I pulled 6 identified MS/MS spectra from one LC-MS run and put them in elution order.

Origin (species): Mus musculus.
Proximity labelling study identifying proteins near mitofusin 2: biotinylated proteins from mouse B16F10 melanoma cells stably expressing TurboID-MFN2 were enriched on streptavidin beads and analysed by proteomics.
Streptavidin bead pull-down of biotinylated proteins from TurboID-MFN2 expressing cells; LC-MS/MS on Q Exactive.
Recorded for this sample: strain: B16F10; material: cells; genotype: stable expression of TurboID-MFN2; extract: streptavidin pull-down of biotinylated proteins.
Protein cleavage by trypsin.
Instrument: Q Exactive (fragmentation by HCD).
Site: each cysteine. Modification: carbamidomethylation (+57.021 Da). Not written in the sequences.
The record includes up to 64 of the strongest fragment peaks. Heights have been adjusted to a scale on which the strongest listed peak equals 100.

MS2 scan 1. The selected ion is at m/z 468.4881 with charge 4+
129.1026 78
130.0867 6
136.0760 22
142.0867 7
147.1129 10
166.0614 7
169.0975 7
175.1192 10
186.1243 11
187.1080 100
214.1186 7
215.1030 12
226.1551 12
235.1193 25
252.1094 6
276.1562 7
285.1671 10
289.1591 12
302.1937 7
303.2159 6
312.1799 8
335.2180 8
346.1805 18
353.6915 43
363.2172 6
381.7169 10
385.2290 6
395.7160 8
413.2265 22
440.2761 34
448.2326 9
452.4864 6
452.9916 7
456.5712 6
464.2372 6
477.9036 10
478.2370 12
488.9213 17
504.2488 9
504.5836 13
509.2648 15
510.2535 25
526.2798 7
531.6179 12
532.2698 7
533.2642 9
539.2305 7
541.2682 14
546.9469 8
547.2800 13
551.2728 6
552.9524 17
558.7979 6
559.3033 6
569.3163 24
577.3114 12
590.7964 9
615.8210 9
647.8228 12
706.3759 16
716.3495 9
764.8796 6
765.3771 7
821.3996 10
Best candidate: DVKPHNVM[+15.9949]IDHEHRK
Chance of being right: 0.99
Calculated monoisotopic mass: 1869.9268 Da | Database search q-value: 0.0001 | Observed mass: 1869.923 Da | Stretches of unproven order: D1-V2, P4-H5, M8-I9
Fragment matches:
129.1026 78 y1-H2O+
130.0867 6 y1-NH3+
136.0760 22 ?
142.0867 7 ?
147.1129 10 y1+
166.0614 7 ?
169.0975 7 ?
175.1192 10 ?
186.1243 11 int(NV-CO)
187.1080 100 a2+
214.1186 7 int(NV)
215.1030 12 b2+
226.1551 12 int(KP)
235.1193 25 int(PH)
252.1094 6 int(HN)
276.1562 7 y4-H2O++
285.1671 10 ?
289.1591 12 b5++
302.1937 7 ?
303.2159 6 y2+
312.1799 8 ?
335.2180 8 ?
346.1805 18 b6++
353.6915 43 y5++
363.2172 6 int(KPH)
381.7169 10 ?
385.2290 6 ?
395.7160 8 b7++
413.2265 22 ?
440.2761 34 y3+
448.2326 9 int(PHNV)
452.4864 6 ?
452.9916 7 ?
456.5712 6 ?
464.2372 6 p-NH3++++
477.9036 10 ?
478.2370 12 ?
488.9213 17 ?
504.2488 9 ?
504.5836 13 ?
509.2648 15 y8-CH4SO++
510.2535 25 y12+++
526.2798 7 ?
531.6179 12 ?
532.2698 7 ?
533.2642 9 ?
539.2305 7 ?
541.2682 14 y8++
546.9469 8 ?
547.2800 13 ?
551.2728 6 ?
552.9524 17 y13+++
558.7979 6 y9-CH4SO++
559.3033 6 b5-H2O+
569.3163 24 y4+
577.3114 12 b5+
590.7964 9 y9++
615.8210 9 y10-CH4SO++
647.8228 12 y10++
706.3759 16 y5+
716.3495 9 b12++
764.8796 6 y12++
765.3771 7 y12++ iso1
821.3996 10 y6+

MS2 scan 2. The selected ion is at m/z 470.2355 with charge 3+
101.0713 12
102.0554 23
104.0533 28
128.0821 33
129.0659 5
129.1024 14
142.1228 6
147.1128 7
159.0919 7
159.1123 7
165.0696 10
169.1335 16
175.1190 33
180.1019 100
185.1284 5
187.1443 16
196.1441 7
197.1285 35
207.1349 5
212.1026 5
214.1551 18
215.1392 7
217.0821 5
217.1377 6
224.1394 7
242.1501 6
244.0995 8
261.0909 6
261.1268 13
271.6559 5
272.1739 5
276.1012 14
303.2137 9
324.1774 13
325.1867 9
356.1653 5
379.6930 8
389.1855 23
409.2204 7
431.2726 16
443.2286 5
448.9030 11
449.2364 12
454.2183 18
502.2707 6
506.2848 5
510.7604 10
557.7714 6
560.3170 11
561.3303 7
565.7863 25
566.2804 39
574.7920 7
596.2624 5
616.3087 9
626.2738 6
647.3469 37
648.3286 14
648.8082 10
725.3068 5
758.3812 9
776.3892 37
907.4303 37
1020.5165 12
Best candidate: LM[+15.9949]QLMESEQKR
Chance of being right: 0.99
Calculated monoisotopic mass: 1407.6850 Da | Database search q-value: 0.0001 | Observed mass: 1407.685 Da | Stretches of unproven order: L1-M2
Fragment matches:
101.0713 12 imm(Q)
102.0554 23 imm(E)
104.0533 28 imm(M)
128.0821 33 ?
129.0659 5 ?
129.1024 14 ?
142.1228 6 ?
147.1128 7 ?
159.0919 7 ?
159.1123 7 ?
165.0696 10 ?
169.1335 16 ?
175.1190 33 y1+
180.1019 100 ?
185.1284 5 ?
187.1443 16 ?
196.1441 7 ?
197.1285 35 b2-CH4SO+
207.1349 5 ?
212.1026 5 ?
214.1551 18 int(QL-CO)
215.1392 7 ?
217.0821 5 int(ES)
217.1377 6 ?
224.1394 7 ?
242.1501 6 int(QL)
244.0995 8 ?
261.0909 6 int(ME)
261.1268 13 b2+
271.6559 5 y4-H2O++
272.1739 5 ?
276.1012 14 int(M[+15.9949]Q)
303.2137 9 y2+
324.1774 13 y5++
325.1867 9 b3-CH4SO+
356.1653 5 ?
379.6930 8 y6-H2O++
389.1855 23 b3+
409.2204 7 ?
431.2726 16 y3+
443.2286 5 ?
448.9030 11 p-CH4SO+++
449.2364 12 p-CH4SO+++ iso1
454.2183 18 y7++
502.2707 6 b4+
506.2848 5 ?
510.7604 10 y8++
557.7714 6 ?
560.3170 11 y4+
561.3303 7 ?
565.7863 25 y9-H2O++
566.2804 39 y9-NH3++
574.7920 7 y9++
596.2624 5 ?
616.3087 9 ?
626.2738 6 ?
647.3469 37 y5+
648.3286 14 ?
648.8082 10 ?
725.3068 5 ?
758.3812 9 y6-H2O+
776.3892 37 y6+
907.4303 37 y7+
1020.5165 12 y8+

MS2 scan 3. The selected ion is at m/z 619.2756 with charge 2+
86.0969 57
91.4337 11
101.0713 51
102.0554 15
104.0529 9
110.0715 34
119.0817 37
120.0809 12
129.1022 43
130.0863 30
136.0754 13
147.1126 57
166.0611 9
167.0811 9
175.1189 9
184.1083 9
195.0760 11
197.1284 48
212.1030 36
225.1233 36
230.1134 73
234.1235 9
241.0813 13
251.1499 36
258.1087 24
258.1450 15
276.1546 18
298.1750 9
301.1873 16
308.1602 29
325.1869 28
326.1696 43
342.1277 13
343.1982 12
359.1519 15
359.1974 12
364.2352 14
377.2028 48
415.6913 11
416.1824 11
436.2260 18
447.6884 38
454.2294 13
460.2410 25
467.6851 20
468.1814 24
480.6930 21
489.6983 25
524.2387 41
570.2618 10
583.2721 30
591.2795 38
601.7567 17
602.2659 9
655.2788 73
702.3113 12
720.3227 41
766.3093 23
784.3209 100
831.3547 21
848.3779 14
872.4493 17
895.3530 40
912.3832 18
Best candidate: [-17.0265]-QLTQEMM[+15.9949]TEK
Chance of being right: 0.98
Calculated monoisotopic mass: 1236.5366 Da | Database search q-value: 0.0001 | Observed mass: 1236.537 Da | Stretches of unproven order: Q1-L2
Fragment matches:
86.0969 57 imm(L/I)
91.4337 11 ?
101.0713 51 imm(Q)
102.0554 15 imm(E)
104.0529 9 imm(M)
110.0715 34 ?
119.0817 37 ?
120.0809 12 ?
129.1022 43 y1-H2O+
130.0863 30 y1-NH3+
136.0754 13 ?
147.1126 57 y1+
166.0611 9 ?
167.0811 9 ?
175.1189 9 ?
184.1083 9 ?
195.0760 11 ?
197.1284 48 a2+
212.1030 36 int(TQ-H2O)
225.1233 36 b2+
230.1134 73 int(TQ)
234.1235 9 ?
241.0813 13 ?
251.1499 36 ?
258.1087 24 int(QE)
258.1450 15 y2-H2O+
276.1546 18 y2+
298.1750 9 a3+
301.1873 16 ?
308.1602 29 b3-H2O+
325.1869 28 int(LTQ-H2O)
326.1696 43 b3+
342.1277 13 ?
343.1982 12 int(LTQ)
359.1519 15 ?
359.1974 12 ?
364.2352 14 ?
377.2028 48 y3+
415.6913 11 ?
416.1824 11 ?
436.2260 18 ?
447.6884 38 y7-H2O++
454.2294 13 b4+
460.2410 25 y4-CH4SO+
467.6851 20 ?
468.1814 24 ?
480.6930 21 ?
489.6983 25 ?
524.2387 41 y4+
570.2618 10 ?
583.2721 30 b5+
591.2795 38 y5-CH4SO+
601.7567 17 ?
602.2659 9 ?
655.2788 73 y5+
702.3113 12 ?
720.3227 41 y6-CH4SO+
766.3093 23 y6-H2O+
784.3209 100 y6+
831.3547 21 ?
848.3779 14 y7-CH4SO+
872.4493 17 ?
895.3530 40 y7-NH3+
912.3832 18 y7+

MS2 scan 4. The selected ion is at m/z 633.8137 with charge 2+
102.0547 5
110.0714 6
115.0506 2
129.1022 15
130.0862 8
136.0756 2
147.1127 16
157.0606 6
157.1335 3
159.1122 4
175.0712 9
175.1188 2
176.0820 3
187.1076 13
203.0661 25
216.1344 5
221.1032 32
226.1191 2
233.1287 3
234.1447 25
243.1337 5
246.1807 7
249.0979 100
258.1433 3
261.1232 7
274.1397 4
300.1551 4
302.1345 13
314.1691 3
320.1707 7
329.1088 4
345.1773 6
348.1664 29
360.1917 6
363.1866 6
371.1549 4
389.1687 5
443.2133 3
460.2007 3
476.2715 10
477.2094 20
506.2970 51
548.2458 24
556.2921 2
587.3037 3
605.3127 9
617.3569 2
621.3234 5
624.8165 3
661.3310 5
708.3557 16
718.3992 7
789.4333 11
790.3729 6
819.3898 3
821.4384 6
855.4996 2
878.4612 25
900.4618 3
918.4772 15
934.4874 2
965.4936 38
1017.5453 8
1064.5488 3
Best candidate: SDVSGLSDPYVK
Chance of being right: 0.99
Calculated monoisotopic mass: 1265.6139 Da | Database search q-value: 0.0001 | Observed mass: 1265.613 Da | Stretches of unproven order: S1-D2, P9-Y10
Fragment matches:
102.0547 5 ?
110.0714 6 ?
115.0506 2 ?
129.1022 15 y1-H2O+
130.0862 8 y1-NH3+
136.0756 2 imm(Y)
147.1127 16 y1+
157.0606 6 ?
157.1335 3 ?
159.1122 4 ?
175.0712 9 a2+
175.1188 2 ?
176.0820 3 ?
187.1076 13 ?
203.0661 25 b2+
216.1344 5 ?
221.1032 32 ?
226.1191 2 ?
233.1287 3 ?
234.1447 25 ?
243.1337 5 ?
246.1807 7 y2+
249.0979 100 ?
258.1433 3 int(SGL)
261.1232 7 ?
274.1397 4 a3+
300.1551 4 ?
302.1345 13 b3+
314.1691 3 ?
320.1707 7 ?
329.1088 4 ?
345.1773 6 int(SGLS)
348.1664 29 ?
360.1917 6 int(PYV)
363.1866 6 ?
371.1549 4 b4-H2O+
389.1687 5 b4+
443.2133 3 ?
460.2007 3 ?
476.2715 10 ?
477.2094 20 ?
506.2970 51 y4+
548.2458 24 ?
556.2921 2 ?
587.3037 3 ?
605.3127 9 ?
617.3569 2 ?
621.3234 5 y5+
624.8165 3 ?
661.3310 5 ?
708.3557 16 y6+
718.3992 7 ?
789.4333 11 ?
790.3729 6 ?
819.3898 3 ?
821.4384 6 y7+
855.4996 2 ?
878.4612 25 y8+
900.4618 3 ?
918.4772 15 ?
934.4874 2 ?
965.4936 38 y9+
1017.5453 8 ?
1064.5488 3 ?

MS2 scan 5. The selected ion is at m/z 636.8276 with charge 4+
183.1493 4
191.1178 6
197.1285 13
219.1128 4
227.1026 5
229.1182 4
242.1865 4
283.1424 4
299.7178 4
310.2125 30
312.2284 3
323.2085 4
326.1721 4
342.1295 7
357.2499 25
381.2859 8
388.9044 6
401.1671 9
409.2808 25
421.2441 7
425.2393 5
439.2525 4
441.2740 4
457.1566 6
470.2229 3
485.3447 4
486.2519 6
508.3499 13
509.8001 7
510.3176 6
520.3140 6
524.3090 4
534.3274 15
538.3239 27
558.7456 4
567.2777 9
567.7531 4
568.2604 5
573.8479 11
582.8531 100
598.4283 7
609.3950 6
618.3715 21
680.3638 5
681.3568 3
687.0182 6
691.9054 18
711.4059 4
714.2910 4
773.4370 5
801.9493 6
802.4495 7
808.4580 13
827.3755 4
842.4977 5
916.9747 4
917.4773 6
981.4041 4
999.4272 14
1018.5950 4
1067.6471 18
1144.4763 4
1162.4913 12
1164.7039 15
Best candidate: IKDEPEDDGYFAPPKEDIKPLK
Chance of being right: 0.99
Calculated monoisotopic mass: 2543.2795 Da | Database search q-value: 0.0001 | Observed mass: 2543.281 Da | Stretches of unproven order: I1-K2, D3-E4, P5-E6, P14-K15, E16-D17, P20-K22
Fragment matches:
183.1493 4 ?
191.1178 6 int(FA-CO)
197.1285 13 ?
219.1128 4 int(FA)
227.1026 5 int(EP)
229.1182 4 int(DI)
242.1865 4 b2+
283.1424 4 ?
299.7178 4 y5++
310.2125 30 ?
312.2284 3 ?
323.2085 4 int(PPK)
326.1721 4 ?
342.1295 7 int(DEP)
357.2499 25 y3+
381.2859 8 ?
388.9044 6 y10+++
401.1671 9 ?
409.2808 25 ?
421.2441 7 ?
425.2393 5 ?
439.2525 4 ?
441.2740 4 ?
457.1566 6 int(PEDD)
470.2229 3 int(KDEP)
485.3447 4 y4+
486.2519 6 b4+
508.3499 13 ?
509.8001 7 ?
510.3176 6 ?
520.3140 6 ?
524.3090 4 ?
534.3274 15 y9++
538.3239 27 ?
558.7456 4 ?
567.2777 9 int(PPKED)
567.7531 4 ?
568.2604 5 ?
573.8479 11 y10-H2O++
582.8531 100 y10++
598.4283 7 y5+
609.3950 6 ?
618.3715 21 y11++
680.3638 5 int(PPKEDI)
681.3568 3 ?
687.0182 6 y18+++
691.9054 18 y12++
711.4059 4 int(PKEDIK)
714.2910 4 ?
773.4370 5 y13++
801.9493 6 y14++
802.4495 7 y14++ iso1
808.4580 13 ?
827.3755 4 b7+
842.4977 5 y7+
916.9747 4 y16++
917.4773 6 y16++ iso1
981.4041 4 ?
999.4272 14 b9+
1018.5950 4 ?
1067.6471 18 y9+
1144.4763 4 b10-H2O+
1162.4913 12 b10+
1164.7039 15 y10+

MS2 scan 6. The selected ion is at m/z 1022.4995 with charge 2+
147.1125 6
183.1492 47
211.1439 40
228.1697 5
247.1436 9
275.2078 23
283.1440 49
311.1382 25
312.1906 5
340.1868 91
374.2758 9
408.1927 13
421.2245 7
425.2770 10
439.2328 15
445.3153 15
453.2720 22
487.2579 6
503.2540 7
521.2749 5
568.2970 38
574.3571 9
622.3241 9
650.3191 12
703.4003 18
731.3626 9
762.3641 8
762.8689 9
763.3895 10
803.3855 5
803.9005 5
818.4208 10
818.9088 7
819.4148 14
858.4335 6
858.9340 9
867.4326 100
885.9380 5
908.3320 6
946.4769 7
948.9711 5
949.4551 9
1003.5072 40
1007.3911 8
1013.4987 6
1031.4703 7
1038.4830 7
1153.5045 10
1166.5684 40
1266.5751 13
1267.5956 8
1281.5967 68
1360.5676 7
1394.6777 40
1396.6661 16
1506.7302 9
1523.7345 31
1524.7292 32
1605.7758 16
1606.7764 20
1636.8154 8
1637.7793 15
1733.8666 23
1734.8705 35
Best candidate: FYPLEIDYGQDEEAVKK
Chance of being right: 0.99
Calculated monoisotopic mass: 2042.9837 Da | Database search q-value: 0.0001 | Observed mass: 2042.984 Da | Stretches of unproven order: none
Fragment matches:
147.1125 6 y1+
183.1492 47 int(PL-CO)
211.1439 40 int(PL)
228.1697 5 int(VK)
247.1436 9 ?
275.2078 23 y2+
283.1440 49 a2+
311.1382 25 b2+
312.1906 5 ?
340.1868 91 int(PLE)
374.2758 9 y3+
408.1927 13 b3+
421.2245 7 ?
425.2770 10 ?
439.2328 15 ?
445.3153 15 y4+
453.2720 22 int(PLEI)
487.2579 6 ?
503.2540 7 int(YPLE)
521.2749 5 b4+
568.2970 38 int(PLEID)
574.3571 9 y5+
622.3241 9 a5+
650.3191 12 b5+
703.4003 18 y6+
731.3626 9 int(PLEIDY)
762.3641 8 y13++
762.8689 9 y13++ iso1
763.3895 10 ?
803.3855 5 ?
803.9005 5 ?
818.4208 10 y7+
818.9088 7 y14++
819.4148 14 ?
858.4335 6 y15-H2O++
858.9340 9 y15-H2O++ iso1
867.4326 100 y15++
885.9380 5 ?
908.3320 6 ?
946.4769 7 y8+
948.9711 5 y16++
949.4551 9 b16++
1003.5072 40 y9+
1007.3911 8 ?
1013.4987 6 p-H2O++
1031.4703 7 ?
1038.4830 7 ?
1153.5045 10 ?
1166.5684 40 y10+
1266.5751 13 ?
1267.5956 8 ?
1281.5967 68 y11+
1360.5676 7 ?
1394.6777 40 y12+
1396.6661 16 ?
1506.7302 9 ?
1523.7345 31 y13+
1524.7292 32 y13+ iso1
1605.7758 16 ?
1606.7764 20 ?
1636.8154 8 y14+
1637.7793 15 ?
1733.8666 23 y15+
1734.8705 35 y15+ iso1